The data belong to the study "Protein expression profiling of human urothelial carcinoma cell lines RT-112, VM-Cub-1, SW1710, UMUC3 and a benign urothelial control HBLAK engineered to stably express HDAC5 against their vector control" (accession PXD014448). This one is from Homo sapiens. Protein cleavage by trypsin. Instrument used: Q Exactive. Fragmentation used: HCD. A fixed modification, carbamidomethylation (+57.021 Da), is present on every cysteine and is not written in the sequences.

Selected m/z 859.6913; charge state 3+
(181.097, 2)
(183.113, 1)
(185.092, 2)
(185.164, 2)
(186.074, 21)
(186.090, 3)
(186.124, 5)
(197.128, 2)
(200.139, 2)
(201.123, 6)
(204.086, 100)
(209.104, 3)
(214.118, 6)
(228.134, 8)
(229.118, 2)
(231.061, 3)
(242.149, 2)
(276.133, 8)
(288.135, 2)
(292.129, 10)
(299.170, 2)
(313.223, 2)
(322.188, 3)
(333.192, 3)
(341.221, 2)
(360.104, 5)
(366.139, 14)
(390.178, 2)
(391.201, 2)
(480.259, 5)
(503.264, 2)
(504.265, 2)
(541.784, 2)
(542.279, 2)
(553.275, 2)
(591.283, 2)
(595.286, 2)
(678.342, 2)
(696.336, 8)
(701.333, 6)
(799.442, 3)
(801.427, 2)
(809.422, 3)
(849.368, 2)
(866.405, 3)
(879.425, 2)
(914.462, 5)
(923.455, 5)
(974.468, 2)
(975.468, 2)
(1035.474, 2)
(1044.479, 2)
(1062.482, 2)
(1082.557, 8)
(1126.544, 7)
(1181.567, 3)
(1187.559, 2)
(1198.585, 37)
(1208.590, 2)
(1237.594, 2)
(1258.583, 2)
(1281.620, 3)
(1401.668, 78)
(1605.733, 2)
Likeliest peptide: FQN(+1378.48)ITDFWK
Posterior probability: 90%
Mods: an N-glycan of composition HexNAc2Hex6 on N3; Monoisotopic mass: 2576.0575 Da; Precursor error: -2.1 ppm; Backbone bonds with an ion: 6 of 8; Protein match: Isoform 4 of Inhibitor of nuclear factor kappa-B kinase-interacting protein (IKBIP, Q70UQ0-4); Protein positions: 152-160
Fragment assignments:
(181.097, 2) unknown
(183.113, 1) unknown
(185.092, 2) unknown
(185.164, 2) unknown
(186.074, 21) HexNAc-H2O oxonium
(186.090, 3) unknown
(186.124, 5) unknown
(197.128, 2) unknown
(200.139, 2) int NI-CO
(201.123, 6) unknown
(204.086, 100) HexNAc oxonium
(209.104, 3) unknown
(214.118, 6) unknown
(228.134, 8) int NI
(229.118, 2) unknown
(231.061, 3) unknown
(242.149, 2) unknown
(276.133, 8) b2
(288.135, 2) unknown
(292.129, 10) unknown
(299.170, 2) unknown
(313.223, 2) unknown
(322.188, 3) unknown
(333.192, 3) y2
(341.221, 2) unknown
(360.104, 5) unknown
(366.139, 14) HexHexNAc oxonium
(390.178, 2) b3
(391.201, 2) unknown
(480.259, 5) y3
(503.264, 2) b4
(504.265, 2) unknown
(541.784, 2) unknown
(542.279, 2) unknown
(553.275, 2) unknown
(591.283, 2) unknown
(595.286, 2) y4
(678.342, 2) unknown
(696.336, 8) y5
(701.333, 6) b6-H2O
(799.442, 3) unknown
(801.427, 2) unknown
(809.422, 3) y6
(849.368, 2) b7-NH3
(866.405, 3) b7
(879.425, 2) unknown
(914.462, 5) unknown
(923.455, 5) y7
(974.468, 2) unknown
(975.468, 2) unknown
(1035.474, 2) b8-NH3
(1044.479, 2) unknown
(1062.482, 2) unknown
(1082.557, 8) unknown
(1126.544, 7) unknown
(1181.567, 3) unknown
(1187.559, 2) unknown
(1198.585, 37) Y0
(1208.590, 2) unknown
(1237.594, 2) unknown
(1258.583, 2) unknown
(1281.620, 3) unknown
(1401.668, 78) Y1
(1605.733, 2) unknown